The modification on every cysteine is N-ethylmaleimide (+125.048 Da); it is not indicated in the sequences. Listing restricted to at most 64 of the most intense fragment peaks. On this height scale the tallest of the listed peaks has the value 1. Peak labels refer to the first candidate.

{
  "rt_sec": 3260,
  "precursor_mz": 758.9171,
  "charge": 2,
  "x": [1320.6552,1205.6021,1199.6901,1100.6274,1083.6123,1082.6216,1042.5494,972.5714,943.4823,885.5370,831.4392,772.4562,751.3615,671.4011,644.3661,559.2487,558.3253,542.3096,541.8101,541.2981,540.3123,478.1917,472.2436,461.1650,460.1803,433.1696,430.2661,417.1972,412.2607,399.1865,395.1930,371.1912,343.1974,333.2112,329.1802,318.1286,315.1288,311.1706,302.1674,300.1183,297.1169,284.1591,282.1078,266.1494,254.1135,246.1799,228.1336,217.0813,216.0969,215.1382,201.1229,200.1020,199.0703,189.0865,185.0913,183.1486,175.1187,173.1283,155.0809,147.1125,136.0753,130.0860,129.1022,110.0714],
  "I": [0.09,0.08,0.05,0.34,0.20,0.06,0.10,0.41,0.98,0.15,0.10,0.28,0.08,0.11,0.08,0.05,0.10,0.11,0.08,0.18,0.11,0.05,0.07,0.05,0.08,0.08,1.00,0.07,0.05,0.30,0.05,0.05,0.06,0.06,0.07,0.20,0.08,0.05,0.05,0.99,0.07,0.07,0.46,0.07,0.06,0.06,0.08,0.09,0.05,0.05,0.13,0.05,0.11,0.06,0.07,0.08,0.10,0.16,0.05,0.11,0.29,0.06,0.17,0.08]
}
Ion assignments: 147.1125 is y1, 246.1799 is y2, 333.2112 is y3, 430.2661 is y4, 558.3253 is y5, 671.4011 is y6, 772.4562 is y7, 885.5370 is y8, 972.5714 is y9, 1100.6274 is y10, 1199.6901 is y11, 217.0813 is b2, 318.1286 is b3, 417.1972 is b4, 129.1022 is y1-H2O, 130.0860 is y1-NH3, 412.2607 is y4-H2O, 540.3123 is y5-H2O, 541.2981 is y5-NH3, 1082.6216 is y10-H2O, 1083.6123 is y10-NH3, 541.8101 is y10-H2O++, 542.3096 is y10-NH3++, 199.0703 is b2-H2O, 300.1183 is b3-H2O, 399.1865 is b4-H2O, 189.0865 is a2, 173.1283 is internal-TV-CO, 185.0913 is internal-PS, 201.1229 is internal-TV, 215.1382 is internal-LT, 216.0969 is internal-QS, 228.1336 is internal-VQ, 266.1494 is internal-PSV-H2O, 284.1591 is internal-PSV, 311.1706 is internal-TVQ-H2O, 329.1802 is internal-TVQ, 343.1974 is internal-TLQ
Sequence: DTTVQSLTLQPSVK
Est. probability: 0.99
Next best: nothing close
Modified residues: none; Molecular formula: C65H113N17O24; Error: +3.4 ppm; Share of listed intensity explained: 65%; Bonds covered: 12 of 13; Precursor neutral mass: 1515.820 Da

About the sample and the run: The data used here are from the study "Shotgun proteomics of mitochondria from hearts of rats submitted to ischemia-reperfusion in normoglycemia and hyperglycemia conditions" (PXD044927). Origin (species): Rattus norvegicus. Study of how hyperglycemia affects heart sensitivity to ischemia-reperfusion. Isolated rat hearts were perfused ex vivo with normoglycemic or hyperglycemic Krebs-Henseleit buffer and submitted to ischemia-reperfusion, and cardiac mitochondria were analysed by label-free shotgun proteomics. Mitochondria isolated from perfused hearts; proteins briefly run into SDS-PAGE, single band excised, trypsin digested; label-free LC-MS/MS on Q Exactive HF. Conditions of this sample: material: cardiac mitochondria; treatment: ex vivo ischemia-reperfusion; medium: hyperglycemic Krebs-Henseleit buffer. Proteins were digested with trypsin. The spectra were recorded on Q Exactive HF.